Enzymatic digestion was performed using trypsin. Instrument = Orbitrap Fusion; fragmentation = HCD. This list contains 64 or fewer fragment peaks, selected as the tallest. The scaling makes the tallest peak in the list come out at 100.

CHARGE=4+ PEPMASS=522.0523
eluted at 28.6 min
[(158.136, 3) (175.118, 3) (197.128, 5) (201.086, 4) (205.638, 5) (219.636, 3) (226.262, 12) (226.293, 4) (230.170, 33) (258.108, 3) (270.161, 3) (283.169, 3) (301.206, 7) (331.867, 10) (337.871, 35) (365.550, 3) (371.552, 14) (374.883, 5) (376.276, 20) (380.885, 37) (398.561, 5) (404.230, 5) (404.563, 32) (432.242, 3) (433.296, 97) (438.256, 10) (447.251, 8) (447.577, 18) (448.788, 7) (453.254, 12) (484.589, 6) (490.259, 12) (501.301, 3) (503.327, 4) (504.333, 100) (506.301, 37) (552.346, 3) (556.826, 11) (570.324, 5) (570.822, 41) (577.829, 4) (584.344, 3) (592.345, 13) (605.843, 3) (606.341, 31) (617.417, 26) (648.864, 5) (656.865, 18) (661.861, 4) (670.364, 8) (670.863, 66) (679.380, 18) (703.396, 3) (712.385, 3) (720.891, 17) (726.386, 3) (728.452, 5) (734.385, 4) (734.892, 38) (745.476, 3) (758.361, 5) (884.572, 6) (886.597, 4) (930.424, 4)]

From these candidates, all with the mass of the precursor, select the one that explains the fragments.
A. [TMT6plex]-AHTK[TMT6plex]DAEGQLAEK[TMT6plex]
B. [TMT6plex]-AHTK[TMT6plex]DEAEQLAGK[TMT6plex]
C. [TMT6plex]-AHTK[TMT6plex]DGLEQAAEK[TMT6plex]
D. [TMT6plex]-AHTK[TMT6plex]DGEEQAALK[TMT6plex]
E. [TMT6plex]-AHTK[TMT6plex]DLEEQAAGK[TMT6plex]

B, [TMT6plex]-AHTK[TMT6plex]DEAEQLAGK[TMT6plex]. Per candidate, the matched b and y ions number 9 for A, 19 for B, 7 for C, 7 for D and 9 for E.

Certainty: 99%
Peak assignments:
- y(3), 504.33
- y(2), 433.30
- b(8) 2+, 670.86
- b(6) 2+, 570.82
- b(9) 2+, 734.89
- b(5) 2+, 506.30
- b(6) 3+, 380.89
- b(5) 3+, 337.87
- cleaved tag, 230.17
- b(7) 3+, 404.56
- b(7) 2+, 606.34
- y(4), 617.42
- y(1), 376.28
- b(8) 3+, 447.58
- b(9) 3+, 490.26
- b(1), 301.21
- b(4) 2+, 448.79
- y(5)-NH3, 728.45
- EA internal, 201.09
- b(8)-H2O 2+, 661.86
- b(2) 2+, 219.64
- EQ internal, 258.11
- y(5), 745.48
- b(3) 2+, 270.16